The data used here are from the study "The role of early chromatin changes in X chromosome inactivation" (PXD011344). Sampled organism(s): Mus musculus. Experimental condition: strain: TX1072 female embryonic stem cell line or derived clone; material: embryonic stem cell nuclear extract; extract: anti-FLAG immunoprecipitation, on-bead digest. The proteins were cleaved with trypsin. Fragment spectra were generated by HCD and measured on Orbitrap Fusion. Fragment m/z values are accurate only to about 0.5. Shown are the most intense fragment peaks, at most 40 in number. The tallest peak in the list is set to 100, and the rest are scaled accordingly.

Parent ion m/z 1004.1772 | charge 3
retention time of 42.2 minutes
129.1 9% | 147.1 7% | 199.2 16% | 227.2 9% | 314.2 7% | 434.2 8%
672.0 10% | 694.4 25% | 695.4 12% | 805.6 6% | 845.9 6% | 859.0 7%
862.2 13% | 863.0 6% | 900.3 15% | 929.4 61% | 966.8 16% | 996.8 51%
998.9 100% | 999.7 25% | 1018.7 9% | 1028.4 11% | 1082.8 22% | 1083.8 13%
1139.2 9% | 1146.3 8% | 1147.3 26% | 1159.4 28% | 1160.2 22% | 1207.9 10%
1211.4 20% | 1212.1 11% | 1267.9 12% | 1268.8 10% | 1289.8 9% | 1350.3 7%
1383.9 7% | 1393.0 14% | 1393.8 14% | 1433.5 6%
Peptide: LLSYLEKQALEHKDRDDYVPYTGEK (prob. 99%)
Chemical formula: C135H208N34O44
Explained intensity: 42%
Bonds covered: 15 of 24
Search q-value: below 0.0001
Species: Mus musculus
Measured neutral mass: 3009.510 Da
Fragment assignments:
129.1 9% y1-H2O | 147.1 7% y1 | 199.2 16% a2 | 227.2 9% b2 | 314.2 7% b3 | 434.2 8% y4
672.0 10% y11^2 | 694.4 25% y6 | 695.4 12% y6 isotope | 805.6 6% b20^3 | 845.9 6% y21^3 | 859.0 7% ?
862.2 13% y14^2 | 863.0 6% ? | 900.3 15% ? | 929.4 61% ? | 966.8 16% y24^3 | 996.8 51% ?
998.9 100% ? | 999.7 25% ? | 1018.7 9% y17^2 | 1028.4 11% b17^2 | 1082.8 22% y18^2 | 1083.8 13% ?
1139.2 9% ? | 1146.3 8% y19^2 | 1147.3 26% ? | 1159.4 28% b19^2 | 1160.2 22% ? | 1207.9 10% b20^2
1211.4 20% y20^2 | 1212.1 11% ? | 1267.9 12% y21^2 | 1268.8 10% ? | 1289.8 9% ? | 1350.3 7% ?
1383.9 7% y23-H2O^2 | 1393.0 14% y23^2 | 1393.8 14% ? | 1433.5 6% ?